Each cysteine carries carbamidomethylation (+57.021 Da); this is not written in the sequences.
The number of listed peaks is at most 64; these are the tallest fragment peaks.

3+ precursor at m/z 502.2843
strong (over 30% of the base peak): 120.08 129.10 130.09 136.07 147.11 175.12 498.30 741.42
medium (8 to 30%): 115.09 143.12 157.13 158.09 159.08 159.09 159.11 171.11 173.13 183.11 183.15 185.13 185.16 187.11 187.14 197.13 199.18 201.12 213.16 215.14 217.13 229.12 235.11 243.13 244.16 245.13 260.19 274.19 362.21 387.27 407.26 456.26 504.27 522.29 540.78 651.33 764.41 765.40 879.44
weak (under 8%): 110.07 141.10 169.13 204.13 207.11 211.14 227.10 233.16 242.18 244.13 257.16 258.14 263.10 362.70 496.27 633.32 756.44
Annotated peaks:
| m/z | ion |
|---|---|
| 147.11 | y(1) +K |
| 260.19 | y(2) +L |
| 407.26 | y(3) +F |
| 204.13 | y(3)++ |
| 522.29 | y(4) +N[Deamidated] |
| 651.33 | y(5) +Q[Deamidated] |
| 764.41 | y(6) +L |
| 879.44 | y(7) +D |
| 504.27 | y(8)++ +K |
| 243.13 | b(2) +EL |
| 498.30 | b(4) +VR |
| 741.42 | b(6) +KD |
| 129.10 | y(1)-H2O |
| 130.09 | y(1)-NH3 |
| 242.18 | y(2)-H2O |
| 362.21 | b(6)-H2O++ |
| 362.70 | b(6)-NH3++ |
| 540.78 | b(9)-H2O++ |
| 215.14 | a(2) |
| 496.27 | p-H2O+++ |
| 185.16 | LV-CO internal |
| 201.12 | DL-CO internal |
| 213.16 | LV internal |
| 229.12 | DL internal |
| 235.11 | N[Deamidated]F-CO internal |
| 244.13 | KD internal |
| 263.10 | N[Deamidated]F internal |
| 120.08 | imm F |
Call: ELVRKDLQ[Deamidated]N[Deamidated]FLK
Estimated confidence: 99%
Mods: deamidation on Q8 and deamidation on N9
Elemental formula: C68H113N17O21
Calculated monoisotopic mass: 1503.8297 Da
Error: +0.9 ppm
Cleavages seen: 9 of 11
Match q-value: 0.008
Residues whose order the peaks leave open: E1-L2, V3-R4

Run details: Derived from Homo sapiens. Sample details: material: dental calculus (archaeological). Enzyme: trypsin. Instrument and fragmentation method: Q Exactive Plus, HCD.